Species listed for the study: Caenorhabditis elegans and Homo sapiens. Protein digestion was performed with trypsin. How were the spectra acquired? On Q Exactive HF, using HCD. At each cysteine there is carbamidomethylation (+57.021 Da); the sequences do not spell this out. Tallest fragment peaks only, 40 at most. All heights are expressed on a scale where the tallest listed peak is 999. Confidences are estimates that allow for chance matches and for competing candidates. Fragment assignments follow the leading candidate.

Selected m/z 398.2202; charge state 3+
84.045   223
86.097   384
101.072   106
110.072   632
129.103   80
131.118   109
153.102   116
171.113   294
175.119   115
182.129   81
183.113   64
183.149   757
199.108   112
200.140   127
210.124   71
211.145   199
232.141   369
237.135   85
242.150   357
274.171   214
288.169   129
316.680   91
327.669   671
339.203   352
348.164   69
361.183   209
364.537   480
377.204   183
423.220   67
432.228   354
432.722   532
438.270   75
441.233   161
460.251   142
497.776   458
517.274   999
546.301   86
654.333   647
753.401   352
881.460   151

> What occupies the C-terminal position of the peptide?
Arginine, R.

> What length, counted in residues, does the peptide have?
Peptide length = 11 residues.

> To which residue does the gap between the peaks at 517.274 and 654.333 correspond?
The gap comes to 137.059. The residue that fits is histidine (H), residue mass 137.059.

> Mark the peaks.
y(1) +R = 175.119, y(2) +G = 232.141, y(3) +E = 361.183, y(4) +V = 460.251, y(5) +G = 517.274, y(6) +H = 654.333, y(6) 2+ = 327.669, y(7) +V = 753.401, y(7) 2+ = 377.204, y(8) +Q = 881.460, y(8) 2+ = 441.233, y(9) 2+ +I = 497.776, y(10) 2+ +P = 546.301, y(10) 3+ = 364.537, b(2) +TP = 199.108, y(8)-H2O 2+ = 432.228, y(8)-NH3 2+ = 432.722, b(4)-NH3 = 423.220, a(2) = 171.113, int. PI-CO = 183.149, int. PI = 211.145, int. VH = 237.135, int. IQ = 242.150, int. PIQ = 339.203, int. PIQV = 438.270, Imm-E-H2O = 84.045, Imm-L/I = 86.097, Imm-Q = 101.072, Imm-H = 110.072

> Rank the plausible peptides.
TPIQVHGVEGR
Reliability: confident
Could also be: nothing close